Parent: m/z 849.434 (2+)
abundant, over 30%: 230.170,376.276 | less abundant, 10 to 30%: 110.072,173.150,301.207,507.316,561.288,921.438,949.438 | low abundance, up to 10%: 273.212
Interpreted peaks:
| m/z | ion |
|---|---|
| 376.276 | y1 +K[TMT6plex] |
| 507.316 | y2 +M |
| 301.207 | b1 +[TMT6plex]-A |
| 561.288 | b3 +ME |
| 949.438 | b6 +EC[Carbamidomethyl]V |
| 273.212 | a1 |
| 921.438 | a6 |
| 230.170 | tag ion |
Proposed peptide: [TMT6plex]-AMEEC[Carbamidomethyl]VLEMK[TMT6plex]
Confidence in the match: 99%
Modified residues: a TMT 6/10/11-plex tag on the N-terminus, carbamidomethylation on C5 and a TMT 6/10/11-plex tag on K10; Monoisotopic mass: 1696.8604 Da; Backbone bonds with an ion: 5 of 9; Source protein: Poly [ADP-ribose] polymerase 2 isoform X1 (parp2, A0AC58G8W9); Location: 316-325; Species: Danio rerio

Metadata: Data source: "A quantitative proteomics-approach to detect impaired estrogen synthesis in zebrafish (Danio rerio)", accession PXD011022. Source organism: Danio rerio. Experimental condition: material: testis; time: 21 days exposure. Proteins were digested with trypsin. For these measurements the instrument was Q Exactive.